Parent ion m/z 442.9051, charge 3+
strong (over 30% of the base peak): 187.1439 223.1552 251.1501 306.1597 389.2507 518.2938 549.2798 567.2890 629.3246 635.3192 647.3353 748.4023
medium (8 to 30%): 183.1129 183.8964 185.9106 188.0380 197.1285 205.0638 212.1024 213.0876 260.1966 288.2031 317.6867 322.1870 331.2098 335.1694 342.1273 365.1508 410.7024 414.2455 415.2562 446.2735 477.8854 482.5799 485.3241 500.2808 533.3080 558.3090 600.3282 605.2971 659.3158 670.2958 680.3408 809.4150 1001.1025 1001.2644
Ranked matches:
1) ALHSGTLEETIR 0.99
Mods: none | Explained intensity: 31% | Backbone bonds with an ion: 6 of 11 | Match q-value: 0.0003 | Species: Chlorobaculum tepidum | Neutral mass: 1325.693 Da | Order taken from the database: A1-H3, S4-T6, I11-R12
Explained peaks: {"288.2031": "y2", "389.2507": "y3", "518.2938": "y4", "647.3353": "y5", "322.1870": "b3", "567.2890": "b6", "809.4150": "b8", "500.2808": "y4-18", "629.3246": "y5-18", "549.2798": "b6-18"}

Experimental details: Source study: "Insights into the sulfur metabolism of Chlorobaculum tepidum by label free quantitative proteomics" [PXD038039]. Taxonomy: Chlorobaculum tepidum TLS. Conditions of this sample: material: whole cell lysate; time: 20 hours post incubation. The sample was digested using trypsin. These are HCD spectra.